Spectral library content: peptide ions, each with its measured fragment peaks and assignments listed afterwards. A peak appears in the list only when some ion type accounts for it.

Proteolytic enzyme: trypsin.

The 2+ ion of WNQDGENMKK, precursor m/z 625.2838
101.107 (8.14%) immonium K;
129.102 (100.00%) y1-H2O;
130.086 (15.09%) y1-NH3;
147.112 (29.21%) y1;
159.092 (83.06%) immonium W;
275.207 (5.71%) y2;
284.101 (26.61%) b2-NH3;
301.128 (9.16%) b2;
532.243 (8.16%) y9++;
706.350 (8.34%) y6;
821.378 (8.43%) y7;
931.422 (7.60%) y8-H2O;
932.403 (15.87%) y8-NH3;
949.430 (17.32%) y8;
1046.443 (5.17%) y9-NH3;
1063.478 (22.02%) y9
Match probability: 99%

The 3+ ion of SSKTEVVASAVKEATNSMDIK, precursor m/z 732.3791
260.197 (81.17%) y2;
618.325 (24.54%) y11++;
632.321 (29.95%) b6;
674.360 (34.27%) y19+++;
726.376 (14.57%) p-H2O+++;
726.714 (29.12%) p-NH3+++;
802.428 (14.91%) b8;
808.385 (27.67%) y7;
831.934 (19.09%) y16++;
872.425 (13.93%) b9-NH3;
879.431 (41.35%) y8;
896.461 (64.83%) y17++;
937.983 (24.01%) y18-H2O++;
946.986 (100.00%) y18++;
960.497 (40.20%) b10;
968.471 (44.78%) b19++;
1008.468 (66.88%) y9;
1136.567 (46.64%) y10;
1235.627 (33.12%) y11
Match probability: 99%

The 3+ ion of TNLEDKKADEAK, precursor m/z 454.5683
129.102 (100.00%) y1-H2O;
130.086 (17.88%) y1-NH3;
147.112 (40.19%) y1;
198.088 (3.47%) b2-H2O;
200.140 (10.16%) y2-H2O;
216.098 (26.15%) b2;
218.150 (26.44%) y2;
329.186 (3.70%) b3;
395.228 (5.64%) y7++;
444.207 (3.69%) y4-H2O;
448.892 (10.94%) p-NH3+++;
452.739 (4.69%) y8++;
462.226 (3.68%) y4;
499.247 (4.58%) b9-H2O++;
508.257 (5.97%) b9++;
508.749 (4.36%) y9-NH3++;
517.262 (4.66%) y9++;
533.256 (6.99%) y5;
573.804 (35.60%) y10++;
622.311 (6.94%) y11-NH3++;
630.824 (15.77%) y11++;
661.353 (5.74%) y6
Match probability: 99%

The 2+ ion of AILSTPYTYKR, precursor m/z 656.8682
136.076 (32.42%) immonium Y;
157.133 (75.78%) a2;
175.119 (31.81%) y1;
183.112 (7.23%) int LS-H2O;
185.128 (83.89%) b2;
201.124 (15.69%) int LS;
298.212 (21.24%) b3;
414.224 (31.32%) y6++;
455.744 (11.71%) y7-H2O++;
456.239 (7.66%) y7-NH3++;
464.747 (12.84%) y7++;
564.804 (12.82%) y9++;
810.416 (15.03%) y6-NH3;
827.440 (100.00%) y6;
928.491 (22.88%) y7;
1015.521 (60.74%) y8;
1128.602 (37.11%) y9
Match probability: 99%

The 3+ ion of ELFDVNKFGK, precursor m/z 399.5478
84.045 (6.33%) immonium E-H2O;
84.081 (11.58%) immonium K-NH3;
86.097 (45.87%) immonium L/I;
87.055 (2.23%) immonium N;
88.039 (1.29%) immonium D;
102.055 (3.89%) a1;
120.080 (100.00%) immonium F;
129.102 (22.42%) y1-H2O;
130.086 (5.85%) y1-NH3;
147.112 (10.10%) y1;
187.107 (15.75%) y2-NH3;
204.133 (5.15%) y2;
215.101 (3.42%) int DV;
215.138 (9.36%) a2;
225.122 (3.68%) b2-H2O;
235.106 (7.53%) int FD-CO;
243.143 (2.52%) int NK;
263.101 (10.10%) int FD;
297.173 (1.29%) y5++;
338.192 (1.23%) y6-NH3++;
346.706 (7.88%) y6++;
351.201 (6.92%) y3;
404.220 (12.00%) y7++;
477.755 (13.94%) y8++;
479.293 (3.19%) y4;
576.313 (1.47%) y5-NH3;
593.337 (14.86%) y5;
692.406 (7.43%) y6;
807.430 (5.91%) y7
Match probability: 99%

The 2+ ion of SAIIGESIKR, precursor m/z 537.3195
84.045 (6.40%) immonium E-H2O;
84.081 (13.90%) immonium K-NH3;
86.097 (100.00%) immonium L/I;
102.055 (6.36%) immonium E;
131.081 (8.34%) a2;
159.077 (16.00%) b2;
175.119 (20.72%) y1;
272.160 (38.35%) b3;
401.742 (14.37%) y7++;
458.286 (12.40%) y8++;
503.327 (5.42%) y4;
571.315 (5.36%) b6;
632.368 (6.15%) y5;
689.393 (60.64%) y6;
802.478 (34.23%) y7
Match probability: 99%